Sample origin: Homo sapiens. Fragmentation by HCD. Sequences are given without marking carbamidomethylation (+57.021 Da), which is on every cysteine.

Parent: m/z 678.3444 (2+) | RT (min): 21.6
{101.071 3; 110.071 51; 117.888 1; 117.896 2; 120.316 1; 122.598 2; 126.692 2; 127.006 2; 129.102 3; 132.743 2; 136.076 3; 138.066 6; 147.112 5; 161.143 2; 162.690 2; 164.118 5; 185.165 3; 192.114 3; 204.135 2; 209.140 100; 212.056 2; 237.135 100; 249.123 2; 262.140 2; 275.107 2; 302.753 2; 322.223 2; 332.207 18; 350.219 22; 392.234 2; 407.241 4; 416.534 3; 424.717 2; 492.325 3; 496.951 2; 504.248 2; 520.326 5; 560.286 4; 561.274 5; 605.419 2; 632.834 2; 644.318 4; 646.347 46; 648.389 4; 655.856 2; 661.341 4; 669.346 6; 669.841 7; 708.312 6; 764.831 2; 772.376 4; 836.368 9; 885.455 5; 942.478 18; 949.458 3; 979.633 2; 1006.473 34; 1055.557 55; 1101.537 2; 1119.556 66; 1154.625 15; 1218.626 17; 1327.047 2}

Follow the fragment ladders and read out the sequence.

Charge 2+ and m/z 678.3444 put the neutral mass of the precursor at 1354.674 Da.

The y-ion series, read from the C-terminus, with a start of 19.018 (water plus a proton):
y 504.248: +485.230 = a gap, not read here
y 561.274: +57.026 = G
y 708.312: +147.038 = M(+15.99)
y 836.368: +128.056 = Q
y 949.458: +113.090 = L/I
y 1006.473: +57.015 = G
y 1119.556: +113.083 = L/I
y 1218.626: +99.070 = V
Whole peptide (MH+) minus the last y ion: 137.06 = H

Stepping through the b ions from the N-terminus, beginning from a proton (1.007):
b2 237.135: +236.128 = a gap that may be H + V (this step gives no order)
b3 350.219: +113.084 = L/I
b4 407.241: +57.022 = G
b5 520.326: +113.085 = L/I
b6 648.389: +128.063 = Q

Result: HVLGLQM[+15.9949]G[485.230], incomplete where a mass is shown. L = Leu or Ile.

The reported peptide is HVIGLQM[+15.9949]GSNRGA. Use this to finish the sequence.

- SNRGA: calculated 485.235, observed 485.230
The peptide's calculated mass is 1354.678 Da.

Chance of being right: 99%
Peak annotations: 209.140 a2 | 237.135 b2 | 1119.556 y11 | 1055.557 y11-CH4SO | 110.071 immonium H | 646.347 p-CH4SO^2 | 1006.473 y10 | 350.219 b3 | 942.478 y10-CH4SO | 332.207 b3-H2O | 1218.626 y12 | 1154.625 y12-CH4SO | 836.368 y8 | 669.841 p-NH3^2 | 669.346 p-H2O^2 | 708.312 y7 | 520.326 b5 | 885.455 y9-CH4SO | 561.274 y6 | 772.376 y8-CH4SO | 407.241 b4 | 648.389 b6 | 560.286 y11^2 | 949.458 y9 | 101.071 immonium Q | 504.248 y5 | 1101.537 y11-H2O | 322.223 a3